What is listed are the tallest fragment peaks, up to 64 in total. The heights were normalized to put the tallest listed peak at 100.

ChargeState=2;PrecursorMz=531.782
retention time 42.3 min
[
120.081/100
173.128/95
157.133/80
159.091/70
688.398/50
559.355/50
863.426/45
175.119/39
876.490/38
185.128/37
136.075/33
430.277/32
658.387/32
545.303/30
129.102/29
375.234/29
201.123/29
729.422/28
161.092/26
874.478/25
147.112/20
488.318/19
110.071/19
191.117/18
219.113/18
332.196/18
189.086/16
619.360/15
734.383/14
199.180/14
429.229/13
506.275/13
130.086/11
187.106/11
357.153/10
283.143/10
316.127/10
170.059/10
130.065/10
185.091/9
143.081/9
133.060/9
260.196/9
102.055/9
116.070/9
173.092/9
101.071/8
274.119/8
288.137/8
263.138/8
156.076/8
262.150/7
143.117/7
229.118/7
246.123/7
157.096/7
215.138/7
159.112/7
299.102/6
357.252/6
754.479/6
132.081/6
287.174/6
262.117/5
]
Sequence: TSWEAILSR
Conf.: very high, 99%
Mods: none
Calculated mass: 1061.5506 Da
Matched intensity: 27%
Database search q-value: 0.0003
Measured neutral mass: 1061.549 Da
Labelled peaks: 175.119 [y1], 262.150 [y2], 375.234 [y3], 488.318 [y4], 559.355 [y5], 688.398 [y6], 874.478 [y7], 189.086 [b2], 429.229 [y7-NH3++], 357.153 [b3-H2O], 161.092 [a2], 102.055 [immonium E], 159.091 [immonium W]

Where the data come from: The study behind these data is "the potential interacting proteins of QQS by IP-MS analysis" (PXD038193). Taxon: Arabidopsis thaliana. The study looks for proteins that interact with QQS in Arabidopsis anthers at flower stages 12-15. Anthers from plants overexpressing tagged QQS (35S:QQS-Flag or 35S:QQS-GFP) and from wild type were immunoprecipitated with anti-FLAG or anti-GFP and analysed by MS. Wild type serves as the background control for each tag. Conditions of this sample: material: anthers; time: flower stage 12-15; genotype: wild type; extract: anti-FLAG immunoprecipitation. The digest was prepared with trypsin. The mass spectrometer used was LTQ, with HCD as the fragmentation method.